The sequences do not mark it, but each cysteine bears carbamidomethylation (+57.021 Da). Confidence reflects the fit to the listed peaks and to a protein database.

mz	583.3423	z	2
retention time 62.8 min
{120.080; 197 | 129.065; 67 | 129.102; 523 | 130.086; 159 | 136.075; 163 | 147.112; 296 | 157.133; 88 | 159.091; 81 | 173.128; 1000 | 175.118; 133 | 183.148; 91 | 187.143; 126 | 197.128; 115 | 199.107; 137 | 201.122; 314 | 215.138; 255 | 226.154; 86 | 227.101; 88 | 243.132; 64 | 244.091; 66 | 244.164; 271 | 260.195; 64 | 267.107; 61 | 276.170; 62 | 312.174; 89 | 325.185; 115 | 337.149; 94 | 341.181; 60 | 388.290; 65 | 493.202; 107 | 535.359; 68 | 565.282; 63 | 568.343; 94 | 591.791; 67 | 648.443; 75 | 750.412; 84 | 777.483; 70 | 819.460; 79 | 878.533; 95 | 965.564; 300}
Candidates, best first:
#1 SLSTELFKLK 0.50
#2 SLSTELFKIK 0.50
Annotation, assuming the first: 173.128 [a2], 129.102 [y1-H2O], 201.122 [b2], 965.564 [y8], 147.112 [y1], 215.138 [internal EL-CO], 120.080 [immonium F], 130.086 [y1-NH3], 878.533 [y7], 648.443 [y5], 777.483 [y6], 535.359 [y4], 388.290 [y3], 260.195 [y2], 243.132 [internal EL], 276.170 [internal FK]

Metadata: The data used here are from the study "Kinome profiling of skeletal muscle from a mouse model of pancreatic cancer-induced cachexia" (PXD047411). The sample was taken from Mus musculus. The sample: strain: C57BL/6J; material: quadriceps muscle; extract: multiplexed kinase inhibitor bead enrichment. Peptides were generated by digestion with trypsin. The measurements used Q Exactive HF as the mass spectrometer and HCD for fragmentation.